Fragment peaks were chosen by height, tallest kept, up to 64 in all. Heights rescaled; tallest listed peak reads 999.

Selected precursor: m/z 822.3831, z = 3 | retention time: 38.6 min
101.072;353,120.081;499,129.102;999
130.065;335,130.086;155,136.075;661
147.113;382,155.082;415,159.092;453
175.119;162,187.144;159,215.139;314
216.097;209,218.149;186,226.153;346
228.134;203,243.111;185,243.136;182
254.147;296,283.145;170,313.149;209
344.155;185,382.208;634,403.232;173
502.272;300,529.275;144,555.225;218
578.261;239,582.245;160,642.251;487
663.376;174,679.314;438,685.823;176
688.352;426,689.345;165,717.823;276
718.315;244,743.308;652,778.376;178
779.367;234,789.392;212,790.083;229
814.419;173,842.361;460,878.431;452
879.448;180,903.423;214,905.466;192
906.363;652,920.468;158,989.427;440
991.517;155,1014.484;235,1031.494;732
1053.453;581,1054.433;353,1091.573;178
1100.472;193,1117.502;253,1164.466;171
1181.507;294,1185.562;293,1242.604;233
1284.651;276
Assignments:
m/z 147.113: y1
m/z 555.225: y4
m/z 642.251: y5
m/z 743.308: y6
m/z 906.363: y7
m/z 1053.453: y8
m/z 1181.507: y9
m/z 717.823: y12(2+)
m/z 502.272: b4
m/z 688.352: b5
m/z 789.392: b6
m/z 903.423: b7
m/z 1031.494: b8
m/z 1185.562: b10
m/z 1284.651: b11
m/z 129.102: y1-18
m/z 130.086: y1-17
m/z 578.261: y5-64
m/z 1117.502: y9-64
m/z 1164.466: y9-17
m/z 582.245: y9-18(2+)
m/z 685.823: y12-64(2+)
m/z 1014.484: b8-17
m/z 155.082: internal PG
m/z 215.139: internal EL-28
m/z 216.097: internal TN
m/z 228.134: internal VQ
m/z 243.111: internal NQ
m/z 243.136: internal EL
m/z 344.155: internal TNQ
m/z 382.208: internal QPGV
m/z 529.275: internal PGVQF
m/z 101.072: imm. Q
m/z 120.081: imm. F
m/z 136.075: imm. Y
m/z 159.092: imm. W
Best hit: KMELWTNQPGVQFYTSNM[+15.9949]M[+15.9949]K
Probability: 0.99
Mods: oxidation on M18 and oxidation on M19
Intensity explained: 65%
Precursor neutral mass: 2464.127 Da

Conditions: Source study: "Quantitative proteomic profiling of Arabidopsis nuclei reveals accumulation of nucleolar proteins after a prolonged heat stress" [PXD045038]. Species: Arabidopsis thaliana. Sample details: strain: Col-0; material: seedling nuclei; time: 15-day-old seedlings; medium: MS medium with 1% sucrose; extract: nuclear protein extract. Digestion was done with trypsin. The instrument in this experiment was Q Exactive Plus.